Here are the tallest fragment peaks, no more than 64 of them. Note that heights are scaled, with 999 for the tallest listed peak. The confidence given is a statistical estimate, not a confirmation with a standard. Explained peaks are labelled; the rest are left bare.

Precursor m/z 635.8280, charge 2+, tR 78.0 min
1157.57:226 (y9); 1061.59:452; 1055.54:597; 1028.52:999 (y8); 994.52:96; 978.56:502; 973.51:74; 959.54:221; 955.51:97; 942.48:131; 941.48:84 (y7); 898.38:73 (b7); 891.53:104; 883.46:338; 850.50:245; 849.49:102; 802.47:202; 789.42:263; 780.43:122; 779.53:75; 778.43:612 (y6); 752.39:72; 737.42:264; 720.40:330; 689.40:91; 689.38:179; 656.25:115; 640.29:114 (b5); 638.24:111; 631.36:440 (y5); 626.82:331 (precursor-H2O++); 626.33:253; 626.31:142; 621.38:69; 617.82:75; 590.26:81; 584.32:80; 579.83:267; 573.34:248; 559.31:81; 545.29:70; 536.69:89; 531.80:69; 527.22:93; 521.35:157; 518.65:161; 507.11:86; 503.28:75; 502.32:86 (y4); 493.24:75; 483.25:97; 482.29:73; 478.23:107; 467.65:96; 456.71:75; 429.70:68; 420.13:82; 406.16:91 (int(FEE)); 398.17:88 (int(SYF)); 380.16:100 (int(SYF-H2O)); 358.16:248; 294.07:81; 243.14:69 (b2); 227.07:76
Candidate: LESYFEELLK (high, 99%)
Modified residues: none; Chemical formula: C60H91N11O19; Backbone bonds with an ion: 7 of 9; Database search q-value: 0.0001; Organism: Bos taurus; Stretches of unproven order: L8-K10

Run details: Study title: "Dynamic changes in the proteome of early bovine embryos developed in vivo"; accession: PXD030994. Origin (species): Bos taurus. Sample details: strain: Holstein (donor dams); material: pooled embryos; setting: developed in vivo; time: blastocyst. The sample was digested using trypsin. For these measurements the instrument was timsTOF Pro.